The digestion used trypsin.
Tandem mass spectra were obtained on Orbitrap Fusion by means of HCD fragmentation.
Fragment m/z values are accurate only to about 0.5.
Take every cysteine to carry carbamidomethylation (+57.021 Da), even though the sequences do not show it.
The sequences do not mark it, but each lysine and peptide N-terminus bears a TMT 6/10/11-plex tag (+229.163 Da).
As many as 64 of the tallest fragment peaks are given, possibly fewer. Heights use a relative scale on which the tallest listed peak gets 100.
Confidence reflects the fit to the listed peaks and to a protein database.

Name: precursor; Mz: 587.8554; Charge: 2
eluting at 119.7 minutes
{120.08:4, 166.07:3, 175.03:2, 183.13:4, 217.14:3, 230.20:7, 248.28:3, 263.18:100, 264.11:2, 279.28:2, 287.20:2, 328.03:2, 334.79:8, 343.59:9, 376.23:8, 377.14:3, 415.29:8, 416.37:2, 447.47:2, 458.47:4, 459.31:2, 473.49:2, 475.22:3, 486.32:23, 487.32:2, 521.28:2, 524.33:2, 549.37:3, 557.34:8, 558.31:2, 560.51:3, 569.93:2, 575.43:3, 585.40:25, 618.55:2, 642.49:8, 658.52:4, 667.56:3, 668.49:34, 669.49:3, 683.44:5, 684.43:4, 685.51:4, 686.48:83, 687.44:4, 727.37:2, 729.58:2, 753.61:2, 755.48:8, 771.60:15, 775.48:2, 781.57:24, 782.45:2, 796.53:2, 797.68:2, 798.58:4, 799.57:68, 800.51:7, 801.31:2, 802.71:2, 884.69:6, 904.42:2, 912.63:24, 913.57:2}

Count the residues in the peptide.
A total of 9 residues.

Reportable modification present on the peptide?
No.

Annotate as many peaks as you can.
ion	m/z
y1+	166.07
y2+	263.18
y3+	376.23
b1+	287.20
b2+	415.29
b3+	486.32
b4+	585.40
b5+	686.48
b6+	799.57
b7+	912.63
b5-H2O+	668.49
b6-H2O+	781.57
a3+	458.47
a6+	771.60
imm F	120.08
y3+ 13C	377.14
b2+ 13C	416.37
b3+ 13C	487.32
b5+ 13C	687.44
b6+ 13C	800.51
b7+ 13C	913.57

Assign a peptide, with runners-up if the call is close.
GQAVTLLPF (confidence 99%)

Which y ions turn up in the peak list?
y1, y2 and y3.

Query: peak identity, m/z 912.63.
It is b7+ at m/z 912.63: the first 7 residues (GQAVTLL), charge 1+.

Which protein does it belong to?
DNA-dependent protein kinase catalytic subunit (PRKDC, P78527), residues 1690 to 1698.

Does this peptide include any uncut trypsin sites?
No missed sites.